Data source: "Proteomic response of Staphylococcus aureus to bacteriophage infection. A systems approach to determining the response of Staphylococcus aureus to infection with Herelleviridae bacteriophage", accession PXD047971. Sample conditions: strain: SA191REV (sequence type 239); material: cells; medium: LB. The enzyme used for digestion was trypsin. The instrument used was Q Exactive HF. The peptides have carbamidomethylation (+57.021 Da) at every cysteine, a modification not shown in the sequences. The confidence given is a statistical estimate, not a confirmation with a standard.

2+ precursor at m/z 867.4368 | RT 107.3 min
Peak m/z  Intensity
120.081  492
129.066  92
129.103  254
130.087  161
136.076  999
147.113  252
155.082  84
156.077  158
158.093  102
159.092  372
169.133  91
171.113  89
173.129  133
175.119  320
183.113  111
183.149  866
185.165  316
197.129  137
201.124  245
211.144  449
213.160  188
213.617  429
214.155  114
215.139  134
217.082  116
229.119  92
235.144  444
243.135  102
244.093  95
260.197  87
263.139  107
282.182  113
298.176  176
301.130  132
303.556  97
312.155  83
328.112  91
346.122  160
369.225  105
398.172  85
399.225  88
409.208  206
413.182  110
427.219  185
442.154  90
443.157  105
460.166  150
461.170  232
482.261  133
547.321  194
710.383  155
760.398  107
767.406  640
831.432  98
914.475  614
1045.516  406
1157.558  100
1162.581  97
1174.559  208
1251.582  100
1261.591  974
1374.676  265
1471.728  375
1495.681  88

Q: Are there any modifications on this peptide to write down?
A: No, none to report.

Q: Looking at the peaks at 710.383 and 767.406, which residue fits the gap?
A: They sit 57.023 apart, and that matches glycine (G) (residue mass 57.021).

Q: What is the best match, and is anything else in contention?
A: YVPLSEMFGYATSLR
Confidence: 99%
Not ruled out: none close

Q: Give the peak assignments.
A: y1 175.119, y5 547.321, y6 710.383, y7 767.406, y8 914.475, y9 1045.516, y10 1174.559, y11 1261.591, y12 1374.676, y13 1471.728, b2 263.139, y1-NH3 158.093, a2 235.144, int VP-CO 169.133, int LS-CO 173.129, int LS-H2O 183.113, int PL-CO 183.149, int VP 197.129, int LS 201.124, int PL 211.144, int SE 217.082, int PLS 298.176, int PLSE 427.219, imm. F 120.081, imm. Y 136.076

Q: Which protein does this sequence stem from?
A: Elongation factor G (fusA, P68790), residues 645 to 659 (shared; other genes: 1).

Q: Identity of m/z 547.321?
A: Ion: y5. m/z: 547.321. Corresponds to the last 5 residues (ATSLR), charge 1+.